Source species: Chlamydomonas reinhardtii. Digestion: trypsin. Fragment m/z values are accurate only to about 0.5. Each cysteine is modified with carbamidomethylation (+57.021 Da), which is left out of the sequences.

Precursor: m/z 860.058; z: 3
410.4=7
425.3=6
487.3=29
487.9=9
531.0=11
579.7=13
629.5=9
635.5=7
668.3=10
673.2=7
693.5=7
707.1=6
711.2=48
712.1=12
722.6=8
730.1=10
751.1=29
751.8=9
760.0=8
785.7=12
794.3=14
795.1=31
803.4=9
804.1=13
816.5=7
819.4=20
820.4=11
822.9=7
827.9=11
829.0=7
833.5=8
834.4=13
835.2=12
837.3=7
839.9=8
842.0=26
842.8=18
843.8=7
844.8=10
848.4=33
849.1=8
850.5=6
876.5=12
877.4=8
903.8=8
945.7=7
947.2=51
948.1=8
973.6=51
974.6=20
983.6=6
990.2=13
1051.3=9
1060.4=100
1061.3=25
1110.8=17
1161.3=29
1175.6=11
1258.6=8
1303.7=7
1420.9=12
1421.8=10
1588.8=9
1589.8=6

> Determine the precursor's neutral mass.
2577.152 Da, the result of (m/z minus 1.00728) times 3.

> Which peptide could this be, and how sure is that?
QETTPEPQHQVQDSPGPSGTSSQR
Certainty: secure, 99%

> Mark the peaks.
635.5 (y6), 722.6 (y7), 819.4 (y8), 410.4 (y8 2+), 876.5 (y9), 973.6 (y10), 487.3 (y10 2+), 531.0 (y11 2+), 1175.6 (y12), 1303.7 (y13), 834.4 (y16 2+), 947.2 (y18 2+), 707.1 (y20 3+), 1110.8 (y21 2+), 1161.3 (y22 2+), 760.0 (b13 2+), 803.4 (b14 2+), 668.3 (b6-H2O), 1258.6 (b11-NH3), 751.1 (b13-H2O 2+), 794.3 (b14-H2O 2+), 1051.3 (y20-H2O 2+ or b20 2+), 1060.4 (y11 or y20 2+), 820.4 (y8 isotope), 877.4 (y9 isotope), 974.6 (y10 isotope)

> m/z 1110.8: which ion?
That's y21 2+ at m/z 1110.8, in other words the last 21 residues (TPEPQHQVQDSPGPSGTSSQR), charge 2+.

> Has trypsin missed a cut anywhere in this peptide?
No site was missed.

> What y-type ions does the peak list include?
y6, y7, y8, y9, y10, y11, y12, y13, y16, y18, y20, y21 and y22.

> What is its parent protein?
Fcf2 pre-rRNA processing C-terminal domain-containing protein (CHLRE_03g194150v5, A8IWK7), residues 11 to 34.